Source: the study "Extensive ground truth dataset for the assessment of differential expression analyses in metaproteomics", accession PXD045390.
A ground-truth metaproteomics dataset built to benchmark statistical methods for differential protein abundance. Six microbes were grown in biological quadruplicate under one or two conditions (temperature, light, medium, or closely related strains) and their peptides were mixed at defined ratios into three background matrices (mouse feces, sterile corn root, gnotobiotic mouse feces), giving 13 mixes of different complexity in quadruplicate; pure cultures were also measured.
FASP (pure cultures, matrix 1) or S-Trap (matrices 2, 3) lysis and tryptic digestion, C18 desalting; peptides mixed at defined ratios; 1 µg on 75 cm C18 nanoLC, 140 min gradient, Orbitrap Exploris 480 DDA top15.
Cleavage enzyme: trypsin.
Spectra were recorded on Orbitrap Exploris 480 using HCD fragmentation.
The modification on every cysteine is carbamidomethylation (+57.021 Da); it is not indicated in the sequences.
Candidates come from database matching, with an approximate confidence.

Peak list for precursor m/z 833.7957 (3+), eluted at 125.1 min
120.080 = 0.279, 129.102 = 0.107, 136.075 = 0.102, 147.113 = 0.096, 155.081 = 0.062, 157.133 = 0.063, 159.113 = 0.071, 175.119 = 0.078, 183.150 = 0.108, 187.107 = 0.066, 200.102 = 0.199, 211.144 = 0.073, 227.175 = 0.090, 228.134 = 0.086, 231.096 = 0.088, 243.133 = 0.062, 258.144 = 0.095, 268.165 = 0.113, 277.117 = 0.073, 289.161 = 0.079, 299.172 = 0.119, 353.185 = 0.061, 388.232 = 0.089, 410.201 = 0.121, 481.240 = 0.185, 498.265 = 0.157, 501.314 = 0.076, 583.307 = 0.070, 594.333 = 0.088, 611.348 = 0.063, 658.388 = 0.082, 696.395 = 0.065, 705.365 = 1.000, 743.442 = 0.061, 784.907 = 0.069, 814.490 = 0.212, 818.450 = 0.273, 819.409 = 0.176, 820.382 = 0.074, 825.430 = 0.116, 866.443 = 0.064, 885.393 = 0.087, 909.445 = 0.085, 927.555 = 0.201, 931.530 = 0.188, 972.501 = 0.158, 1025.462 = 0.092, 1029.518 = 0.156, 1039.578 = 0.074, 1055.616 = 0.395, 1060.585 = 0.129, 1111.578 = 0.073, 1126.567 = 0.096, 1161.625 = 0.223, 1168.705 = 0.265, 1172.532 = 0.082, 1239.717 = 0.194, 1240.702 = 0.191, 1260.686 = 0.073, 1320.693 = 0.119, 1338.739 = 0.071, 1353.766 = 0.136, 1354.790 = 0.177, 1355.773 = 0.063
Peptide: PKEEVLEFPGIVTELLPNATFR, probability 90%
PTMs: none
Elemental formula: C116H183N27O34
Mass error: +9.3 ppm
Intensity explained: 38%
Cleavages seen: 12 of 21
Protein match: Translation initiation factor IF-1 (infA, Q1MLP3)
Position in protein: 2-23
Neutral mass: 2498.365 Da
Residues the ladder does not order: P1-V5, P9-G10, P17-F21
Assignments: y6 = 705.365, immonium F = 120.080, y7 = 818.450, y10 = 1161.625, y8 = 931.530, b8 = 972.501, y9 = 1060.585, b12-H2O = 1320.693, b7 = 825.430, internal PGI = 268.165, b10 = 1126.567, y1 = 175.119, y11 = 1260.686, b12 = 1338.739, b5 = 583.307, b14^2 = 784.907, b6 = 696.395, y12-H2O = 1355.773, y6^2 = 353.185
Another precursor seems to contribute: GAALNAIQIAELLVNR, charge 2, m/z 833.49; its peaks: b3 = 200.102, y2 = 289.161, y3 = 388.232, b6 = 498.265, y4 = 501.314, b7 = 611.348, y6 = 743.442, y8 = 927.555, y9 = 1055.616, y10 = 1168.705